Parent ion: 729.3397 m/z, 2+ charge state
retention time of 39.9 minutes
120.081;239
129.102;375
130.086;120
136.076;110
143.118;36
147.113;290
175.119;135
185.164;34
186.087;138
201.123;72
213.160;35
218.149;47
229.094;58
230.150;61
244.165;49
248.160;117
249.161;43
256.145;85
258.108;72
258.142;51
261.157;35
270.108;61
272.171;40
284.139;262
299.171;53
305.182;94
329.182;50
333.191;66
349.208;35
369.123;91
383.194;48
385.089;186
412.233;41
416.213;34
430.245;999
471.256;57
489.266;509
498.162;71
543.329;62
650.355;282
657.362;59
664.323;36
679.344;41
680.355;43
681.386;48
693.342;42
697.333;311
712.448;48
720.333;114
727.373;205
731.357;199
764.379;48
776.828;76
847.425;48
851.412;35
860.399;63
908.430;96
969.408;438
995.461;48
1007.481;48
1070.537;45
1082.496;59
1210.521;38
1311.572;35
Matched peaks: 129.10 = y1-H2O, 130.09 = y1-NH3, 147.11 = y1, 230.15 = y2-H2O, 248.16 = y2, 305.18 = y3, 369.12 = b3, 471.26 = y5-H2O, 489.27 = y5, 498.16 = b4, 720.33 = parent-H2O(2+), 847.43 = y8, 969.41 = b8, 1210.52 = b11, 1311.57 = b12
Suggested sequence: C[Pyro-carbamidomethyl]PQELSRDPSGTK, probability 0.70
Neutral mass: 1456.665 Da

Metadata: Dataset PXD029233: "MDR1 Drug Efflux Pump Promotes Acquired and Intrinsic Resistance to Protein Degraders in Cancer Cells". In terms of species, the sample is from Homo sapiens. Sample conditions: strain: SUM159; material: cancer cells; resistance: MZ1-resistant; extract: total proteome. The protein sample was treated with trypsin for digestion. Fragmented by HCD.